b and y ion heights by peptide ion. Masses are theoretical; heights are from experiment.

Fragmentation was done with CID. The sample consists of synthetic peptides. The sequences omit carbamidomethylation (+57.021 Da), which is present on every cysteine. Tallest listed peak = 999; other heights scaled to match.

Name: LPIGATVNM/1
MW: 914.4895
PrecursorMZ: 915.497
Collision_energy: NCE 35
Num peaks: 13
264.101 27 y2
324.228 49 b3
363.170 35 y3
381.250 38 b4
452.287 291 b5
464.217 100 y4
535.254 450 y5
553.334 390 b6
592.276 198 y6
652.403 999 b7
705.360 147 y7
766.446 856 b8
802.413 362 y8

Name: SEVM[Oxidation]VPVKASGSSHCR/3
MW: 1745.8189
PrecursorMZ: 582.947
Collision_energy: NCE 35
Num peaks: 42
168.078 2 y2++
175.119 19 y1
217.082 168 b2
236.608 16 y3++
280.124 17 y4++
316.150 72 b3
323.640 29 y5++
335.150 45 y2
352.151 39 y6++
395.667 34 y7++
431.185 74 y8++
463.186 131 b4
472.209 127 y3
479.257 42 b9++
495.233 166 y9++
544.767 198 y10++
551.284 262 b11++
559.241 227 y4
562.254 463 b5
593.293 810 y11++
594.800 58 b12++
638.316 53 b13++
642.828 667 y12++
646.273 106 y5
659.307 24 b6
703.294 226 y6
706.846 59 b14++
716.345 992 y13++
758.375 87 b7
765.879 999 y14++
786.861 59 b15++
790.326 147 y7
830.401 52 y15++
861.363 100 y8
886.470 16 b8
957.507 20 b9
989.458 24 y9
1044.539 12 b10
1088.527 3 y10
1101.561 9 b11
1185.579 13 y11
1188.593 5 b12

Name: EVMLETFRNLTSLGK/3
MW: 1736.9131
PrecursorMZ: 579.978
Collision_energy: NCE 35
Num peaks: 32
202.629 2 y4++
204.134 7 y2
229.118 18 b2
253.153 5 y5++
309.695 5 y6++
317.218 9 y3
360.159 5 b3
366.716 3 y7++
404.250 46 y4
444.767 54 y8++
473.243 10 b4
505.298 277 y5
560.776 42 b9++
568.825 999 y10++
602.285 3 b5
617.318 12 b10++
618.382 30 y6
633.346 740 y11++
689.888 548 y12++
703.333 8 b6
711.358 5 b12++
732.425 79 y7
755.408 397 y13++
767.900 3 b13++
796.411 5 b14++
804.943 7 y14++
850.401 2 b7
888.526 1 y8
1006.503 1 b8
1035.595 1 y9
1120.546 1 b9
1136.642 1 y10

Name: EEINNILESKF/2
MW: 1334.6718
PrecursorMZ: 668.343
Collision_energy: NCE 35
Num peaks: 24
259.092 73 b2
294.181 184 y2
312.174 2 y5++
368.716 1 y6++
372.177 35 b3
381.213 522 y3
425.737 4 y7++
482.759 12 y8++
486.219 35 b4
510.256 694 y4
539.301 123 y9++
585.804 185 b10++
600.262 60 b5
623.340 999 y5
713.346 246 b6
736.424 189 y6
826.430 166 b7
850.467 207 y7
955.473 199 b8
964.510 332 y8
1042.505 159 b9
1077.594 181 y9
1170.600 44 b10
1206.636 2 y10

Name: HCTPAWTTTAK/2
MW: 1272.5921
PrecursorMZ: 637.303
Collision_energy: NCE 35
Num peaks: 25
218.150 27 y2
284.121 6 b5++
298.097 390 b2
319.198 39 y3
377.160 4 b6++
399.145 85 b3
420.245 8 y4
427.684 49 b7++
438.235 53 y8++
488.759 32 y9++
496.197 35 b4
521.293 173 y5
528.732 21 b9++
567.234 97 b5
568.774 103 y10++
707.372 116 y6
753.314 107 b6
778.409 25 y7
854.361 32 b7
875.462 834 y8
955.409 15 b8
976.510 999 y9
1056.457 23 b9
1127.494 70 b10
1136.541 482 y10

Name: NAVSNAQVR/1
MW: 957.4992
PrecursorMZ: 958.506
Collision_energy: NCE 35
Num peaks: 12
285.156 201 b3
372.188 328 b4
402.246 255 y3
473.283 949 y4
486.231 139 b5
557.268 999 b6
587.326 716 y5
674.358 587 y6
685.326 278 b7
773.426 794 y7
784.395 594 b8
844.464 826 y8

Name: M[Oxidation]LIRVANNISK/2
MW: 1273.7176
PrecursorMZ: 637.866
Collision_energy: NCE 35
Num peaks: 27
234.145 162 y2
261.127 28 b2
288.161 17 y5++
315.194 10 b5++
347.229 39 y3
373.214 8 y7++
374.211 44 b3
451.264 51 y8++
461.272 30 y4
464.755 204 b8++
507.806 66 y9++
521.297 56 b9++
530.312 43 b4
564.348 87 y10++
564.813 87 b10++
575.315 67 y5
629.380 999 b5
646.352 21 y6
700.417 84 b6
745.420 43 y7
814.460 86 b7
901.521 28 y8
928.503 172 b8
1014.605 55 y9
1041.587 361 b9
1127.690 15 y10
1128.619 133 b10